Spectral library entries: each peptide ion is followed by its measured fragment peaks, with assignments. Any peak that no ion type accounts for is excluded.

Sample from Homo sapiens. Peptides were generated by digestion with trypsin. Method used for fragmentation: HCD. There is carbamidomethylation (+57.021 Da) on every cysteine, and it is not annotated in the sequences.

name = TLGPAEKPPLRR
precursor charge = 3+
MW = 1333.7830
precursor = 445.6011
        Mass Relative [%]          Ion
      127.09           10 internal-GP-CO
      155.08           10  internal-GP
      169.10            3  internal-PA
      175.12           22          y1+
      187.14           98          a2+
      215.14           13          b2+
      226.12            9 internal-GPA
      272.16            3          b3+
      298.14            4 internal-PAE
      319.71           11         y5++
      355.16            8 internal-GPAE
      355.22           18        y9+++
      374.22           10       y10+++
      383.76           18         y6++
      448.28           12         y7++
      464.30            6 internal-PPLR
      483.80           30         y8++
      532.32           22         y9++
      541.36            5          y4+
      551.83            3    y10-H2O++
      552.32           11    y10-NH3++
      560.83          100        y10++
      617.37            6        y11++
      621.38           16      y5-NH3+
      638.41           25          y5+
//
P(correct): 99%

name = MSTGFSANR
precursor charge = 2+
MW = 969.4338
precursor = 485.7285
        Mass Relative [%]          Ion
      120.08           20        imm F
      159.08            8  internal-TG
      175.12           13          y1+
      191.09           40          a2+
      201.07           12      b2-H2O+
      219.08           24          b2+
      297.66            8         y5++
      302.12           15      b3-H2O+
      360.20           15          y3+
      367.68           26     y7-H2O++
      447.23           68          y4+
      594.30           43          y5+
      634.30            4      y6-NH3+
      651.32           95          y6+
      752.37          100          y7+
      821.39            8      y8-H2O+
      839.40           80          y8+
//
P(correct): 90%

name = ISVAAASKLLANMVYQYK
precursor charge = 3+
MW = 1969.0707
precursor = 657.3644
        Mass Relative [%]          Ion
      129.10           33      y1-H2O+
      136.08           26        imm Y
      143.12           63 internal-VA-CO
      171.11           53  internal-VA
      173.13           54          a2+
      183.11           21      b2-H2O+
      201.12           55          b2+
      258.15           26 internal-SVA
      282.18           81      b3-H2O+
      310.18           43          y2+
      329.18           20 internal-SVAA
      353.22           25      b4-H2O+
      438.24           22          y3+
      601.30          100          y4+
      700.37           66          y5+
      729.40           21        y12++
      764.91           25        y13++
      800.43           57        y14++
      831.41           21          y6+
      835.95           67        y15++
      885.49           32        y16++
      929.00           25        y17++
      945.45           42          y7+
     1016.49           49          y8+
     1129.57           31          y9+
     1242.66           24         y10+
//
P(correct): 99%

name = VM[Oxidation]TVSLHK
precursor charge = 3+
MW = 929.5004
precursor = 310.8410
        Mass Relative [%]          Ion
      110.07           89        imm H
      129.10           43      y1-H2O+
      130.09           33      y1-NH3+
      147.11           30          y1+
      183.11           22    b2-CH4SO+
      247.11           19          b2+
      266.16           42      y2-H2O+
      284.17           69          y2+
      320.17           19 internal-SLH-H2O
      330.15           17      b3-H2O+
      333.70           22     y6-H2O++
      338.18           27 internal-SLH
      348.16           15          b3+
      397.26           13          y3+
      466.28           12      y4-H2O+
      484.29          100          y4+
      583.36           53          y5+
//
P(correct): 99%

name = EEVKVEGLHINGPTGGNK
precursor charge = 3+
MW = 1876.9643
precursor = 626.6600
        Mass Relative [%]          Ion
      110.07           49        imm H
      129.10           84      y1-H2O+
      228.17            8  internal-VK
      231.10           18          a2+
      259.09           46          b2+
      497.76           32        y10++
      502.26           21     b9-H2O++
      511.26           30         b9++
      540.63           17       y16+++
      567.31            9      b5-H2O+
      582.81           16        y12++
      620.66          100 precursor-H2O+++
      630.32           35          y7+
      647.33           22        y13++
      696.86           58        y14++
      744.36           78          y8+
      760.91           32        y15++
      810.44           19        y16++
      857.44           41          y9+
      866.45           15        b17++
      884.48            8          b8+
//
P(correct): 99%